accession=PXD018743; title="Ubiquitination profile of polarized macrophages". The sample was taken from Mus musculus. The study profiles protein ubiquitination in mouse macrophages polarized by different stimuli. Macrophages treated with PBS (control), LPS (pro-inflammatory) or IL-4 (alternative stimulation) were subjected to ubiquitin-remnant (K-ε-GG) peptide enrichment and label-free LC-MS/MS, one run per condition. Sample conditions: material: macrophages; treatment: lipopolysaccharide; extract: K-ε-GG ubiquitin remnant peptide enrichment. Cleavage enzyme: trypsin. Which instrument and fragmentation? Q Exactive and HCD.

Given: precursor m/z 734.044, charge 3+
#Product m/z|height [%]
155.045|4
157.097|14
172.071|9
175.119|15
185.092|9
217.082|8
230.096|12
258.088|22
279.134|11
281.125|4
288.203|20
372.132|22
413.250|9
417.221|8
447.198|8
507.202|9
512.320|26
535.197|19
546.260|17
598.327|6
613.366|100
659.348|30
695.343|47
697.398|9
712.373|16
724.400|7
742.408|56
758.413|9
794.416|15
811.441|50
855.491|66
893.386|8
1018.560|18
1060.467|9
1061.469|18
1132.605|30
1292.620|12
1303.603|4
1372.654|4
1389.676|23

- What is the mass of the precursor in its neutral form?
  Multiplying (m/z − 1.00728) by 3 gives a neutral mass of 2199.110 Da.

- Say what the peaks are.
  y1	175.119
y2	288.203
y5	613.366
y6	742.408
y7	855.491
y8	1018.560
y9	1132.605
y10	1292.620
y11	1389.676
y11(2+)	695.343
b2	172.071
b6	712.373
b7	811.441
y6-H2O	724.400
y11-NH3	1372.654
b2-NH3	155.045
b7-NH3	794.416
int(PC[+57.0215]-CO)	230.096
int(PC[+57.0215])	258.088
int(PC[+57.0215]N)	372.132
int(K[+114.0429]GL)	413.250
int(K[+114.0429]GLV)	512.320
int(PC[+57.0215]NY)	535.197

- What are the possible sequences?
  1) NGQK[+114.0429]GLVPC[+57.0215]NYLEPVELR	very high

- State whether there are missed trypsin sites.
  No.

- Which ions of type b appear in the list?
  b2, b6 and b7.